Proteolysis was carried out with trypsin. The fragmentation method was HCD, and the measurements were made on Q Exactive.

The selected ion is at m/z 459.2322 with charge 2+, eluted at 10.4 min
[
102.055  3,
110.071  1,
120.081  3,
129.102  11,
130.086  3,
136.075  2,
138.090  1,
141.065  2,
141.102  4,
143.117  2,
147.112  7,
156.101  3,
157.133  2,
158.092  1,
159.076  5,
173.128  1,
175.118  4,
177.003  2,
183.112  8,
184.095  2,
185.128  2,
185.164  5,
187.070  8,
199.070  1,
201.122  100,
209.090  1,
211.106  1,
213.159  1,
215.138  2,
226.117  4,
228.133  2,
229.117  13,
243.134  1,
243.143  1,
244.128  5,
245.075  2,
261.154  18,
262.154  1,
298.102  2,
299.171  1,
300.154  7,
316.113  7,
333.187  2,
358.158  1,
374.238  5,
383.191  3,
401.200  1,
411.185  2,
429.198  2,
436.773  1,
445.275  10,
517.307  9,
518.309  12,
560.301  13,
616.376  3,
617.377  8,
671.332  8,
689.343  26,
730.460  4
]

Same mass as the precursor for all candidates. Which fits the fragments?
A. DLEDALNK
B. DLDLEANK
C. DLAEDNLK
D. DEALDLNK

A = DLEDALNK. Series b and y, matched ions: 8 for A, 4 for B, 6 for C and 6 for D.

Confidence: high
Peak assignments:
m/z 102.055: imm(E)
m/z 129.102: y1-H2O
m/z 130.086: y1-NH3
m/z 147.112: y1
m/z 157.133: int(AL-CO)
m/z 185.128: int(AL)
m/z 201.122: a2
m/z 211.106: b2-H2O
m/z 215.138: int(LE-CO)
m/z 228.133: int(LN)
m/z 229.117: b2
m/z 243.134: int(LE)
m/z 243.143: y2-H2O
m/z 244.128: y2-NH3
m/z 245.075: int(ED)
m/z 261.154: y2
m/z 298.102: int(EDA-H2O)
m/z 299.171: int(ALN)
m/z 316.113: int(EDA)
m/z 358.158: b3
m/z 374.238: y3
m/z 429.198: int(LEDA)
m/z 445.275: y4
m/z 560.301: y5
m/z 671.332: y6-H2O
m/z 689.343: y6
Another precursor seems to contribute: GELVALASR/2 at m/z 458.27, with y1 175.118, b2 187.070, b3 300.154, y3 333.187, y5 517.307, y6 616.376